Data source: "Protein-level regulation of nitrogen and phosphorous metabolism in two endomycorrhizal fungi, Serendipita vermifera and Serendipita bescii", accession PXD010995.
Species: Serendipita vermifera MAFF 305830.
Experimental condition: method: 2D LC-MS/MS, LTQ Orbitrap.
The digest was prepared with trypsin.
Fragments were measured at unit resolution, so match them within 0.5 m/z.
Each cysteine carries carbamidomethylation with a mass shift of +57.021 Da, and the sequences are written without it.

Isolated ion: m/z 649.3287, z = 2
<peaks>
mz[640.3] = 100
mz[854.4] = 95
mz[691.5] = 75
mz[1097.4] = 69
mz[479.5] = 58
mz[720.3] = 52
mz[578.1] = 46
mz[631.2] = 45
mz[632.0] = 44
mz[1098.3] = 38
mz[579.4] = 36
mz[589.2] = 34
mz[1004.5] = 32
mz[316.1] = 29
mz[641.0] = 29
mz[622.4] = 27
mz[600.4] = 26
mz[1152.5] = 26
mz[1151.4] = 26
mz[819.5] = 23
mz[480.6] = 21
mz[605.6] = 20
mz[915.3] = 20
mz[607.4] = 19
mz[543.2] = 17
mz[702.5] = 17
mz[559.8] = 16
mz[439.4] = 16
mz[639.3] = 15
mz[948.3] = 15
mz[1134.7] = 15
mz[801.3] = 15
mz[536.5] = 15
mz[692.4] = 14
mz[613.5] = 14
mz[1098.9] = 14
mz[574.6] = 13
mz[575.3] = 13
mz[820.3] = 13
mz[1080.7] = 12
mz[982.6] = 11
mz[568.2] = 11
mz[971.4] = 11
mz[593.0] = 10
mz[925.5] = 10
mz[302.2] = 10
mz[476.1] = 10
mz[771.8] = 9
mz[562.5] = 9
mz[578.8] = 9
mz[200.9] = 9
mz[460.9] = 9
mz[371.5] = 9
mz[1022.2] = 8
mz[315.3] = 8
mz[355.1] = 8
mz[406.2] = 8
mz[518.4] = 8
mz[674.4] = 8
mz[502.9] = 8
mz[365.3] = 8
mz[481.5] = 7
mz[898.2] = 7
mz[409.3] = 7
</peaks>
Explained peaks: 200.9 -> b2; 316.1 -> b3; 355.1 -> b4-H2O; 365.3 -> y3; 479.5 -> y4; 480.6 -> y4+i; 578.1 -> y5; 589.2 -> b6-H2O; 607.4 -> b6; 640.3 -> parent-H2O^2; 674.4 -> y6-NH3; 691.5 -> y6; 692.4 -> y6+i; 720.3 -> b7; 801.3 -> b8-H2O; 819.5 -> b8; 854.4 -> y7; 915.3 -> b9-H2O; 925.5 -> y8; 982.6 -> y9; 1004.5 -> b10; 1097.4 -> y10; 1098.3 -> y10+i; 1151.4 -> b11
Matches: {"AEDGAYLVNAFK": "99%"}
Chemical formula: C59H88N14O19 | Precursor mass error: +6.0 ppm | Share of listed intensity explained: 57% | Backbone bonds with an ion: 10 of 11 | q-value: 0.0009 | Species: Serendipita vermifera